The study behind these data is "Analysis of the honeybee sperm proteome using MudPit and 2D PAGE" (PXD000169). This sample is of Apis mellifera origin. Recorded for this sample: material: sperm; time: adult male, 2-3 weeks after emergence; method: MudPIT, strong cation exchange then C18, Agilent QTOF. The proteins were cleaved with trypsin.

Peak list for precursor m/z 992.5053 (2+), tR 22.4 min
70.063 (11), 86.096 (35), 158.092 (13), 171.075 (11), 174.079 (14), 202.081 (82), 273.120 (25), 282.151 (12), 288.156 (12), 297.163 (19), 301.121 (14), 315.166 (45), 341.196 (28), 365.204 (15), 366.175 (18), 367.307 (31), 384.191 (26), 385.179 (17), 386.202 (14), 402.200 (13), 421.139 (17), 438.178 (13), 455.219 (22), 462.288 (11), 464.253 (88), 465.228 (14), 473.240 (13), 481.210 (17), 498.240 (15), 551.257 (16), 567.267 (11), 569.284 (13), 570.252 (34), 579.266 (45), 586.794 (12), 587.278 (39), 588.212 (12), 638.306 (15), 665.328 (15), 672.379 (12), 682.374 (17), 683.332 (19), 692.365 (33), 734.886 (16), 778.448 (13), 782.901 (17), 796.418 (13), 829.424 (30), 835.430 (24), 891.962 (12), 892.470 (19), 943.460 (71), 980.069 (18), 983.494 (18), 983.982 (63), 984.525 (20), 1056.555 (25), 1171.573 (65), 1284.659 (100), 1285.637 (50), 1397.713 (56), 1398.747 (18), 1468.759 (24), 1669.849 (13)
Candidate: NSLSNAILDINHIDTSTR - firm
Modifications: none
Molecular formula: C82H138N26O31
Theoretical neutral mass: 1983.0021 Da
Precursor mass error: -3.1 ppm
Explained intensity: 73%
Observed mass: 1982.996 Da
Order not fixed by the main ion series: N1-S2, T15-R18
Annotated peaks: 86.10 = imm(L/I), 158.09 = y1-NH3, 202.08 = b2, 273.12 = SNA internal, 288.16 = SLS internal, 297.16 = b3-H2O, 315.17 = b3, 366.18 = HID internal, 384.19 = b4-H2O, 385.18 = b4-NH3, 386.20 = LSNA internal, 402.20 = b4, 464.25 = y4, 498.24 = b5-H2O, 569.28 = b6-H2O, 570.25 = b6-NH3, 579.27 = y5, 587.28 = b6, 638.31 = b12-NH3(2+), 682.37 = b7-H2O, 683.33 = b7-NH3, 692.37 = y6, 734.89 = y13(2+), 782.90 = y14-H2O(2+), 796.42 = b8-NH3, 829.42 = y7, 835.43 = y15(2+), 891.96 = y16(2+), 892.47 = y16(2+) iso1, 943.46 = y8, 983.49 = parent-H2O(2+), 983.98 = parent-NH3(2+), 1056.56 = y9, 1171.57 = y10, 1284.66 = y11, 1397.71 = y12, 1468.76 = y13, 1669.85 = y15